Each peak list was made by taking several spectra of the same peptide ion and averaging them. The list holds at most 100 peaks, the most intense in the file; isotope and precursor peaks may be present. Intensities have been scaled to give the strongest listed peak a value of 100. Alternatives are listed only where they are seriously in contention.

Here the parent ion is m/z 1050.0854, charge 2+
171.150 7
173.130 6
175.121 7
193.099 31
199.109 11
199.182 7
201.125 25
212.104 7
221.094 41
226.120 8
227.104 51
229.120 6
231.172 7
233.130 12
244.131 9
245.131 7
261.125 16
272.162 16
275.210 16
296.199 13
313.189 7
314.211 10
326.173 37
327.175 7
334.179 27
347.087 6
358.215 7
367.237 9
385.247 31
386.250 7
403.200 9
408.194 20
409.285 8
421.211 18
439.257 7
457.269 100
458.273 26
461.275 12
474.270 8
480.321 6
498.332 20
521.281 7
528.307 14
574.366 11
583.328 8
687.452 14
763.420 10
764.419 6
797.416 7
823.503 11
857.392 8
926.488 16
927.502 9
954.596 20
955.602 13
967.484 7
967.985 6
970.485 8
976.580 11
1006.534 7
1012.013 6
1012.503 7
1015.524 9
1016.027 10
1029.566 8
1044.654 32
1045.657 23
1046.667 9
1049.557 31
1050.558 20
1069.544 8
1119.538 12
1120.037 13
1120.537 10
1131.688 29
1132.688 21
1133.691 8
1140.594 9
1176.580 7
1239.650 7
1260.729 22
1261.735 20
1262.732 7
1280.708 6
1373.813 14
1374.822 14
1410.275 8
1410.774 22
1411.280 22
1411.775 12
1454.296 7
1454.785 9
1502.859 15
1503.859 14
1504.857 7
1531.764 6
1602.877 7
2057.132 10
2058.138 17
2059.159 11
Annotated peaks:
- b2, 227.104
- y9, 1044.654
- y10, 1131.688
- y9 iso1, 1045.657
- y11, 1260.729
- y10 iso1, 1132.688
- y11 iso1, 1261.735
- y2, 275.210
- y13, 1502.859
- y12 iso1, 1374.822
- y13 iso1, 1503.859
- y12, 1373.813
- y4, 461.275
- y5, 574.366
- a2, 199.109
- y9 iso2, 1046.667
- y10 iso2, 1133.691
- y11 iso2, 1262.732
- y13 iso2, 1504.857
Suggested sequence: PETGA(me3)VELESPFILLADKK (0.99)
PTMs: trimethylation on A5 | Chemical formula: C97H159N21O30 | Bonds covered: 9 of 18 | Protein's organism: Escherichia coli | Stretches of unproven order: P1-E2, T3-V6, P11-L14, A16-D17

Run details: The material is from Escherichia coli. The data were collected using HCD fragmentation.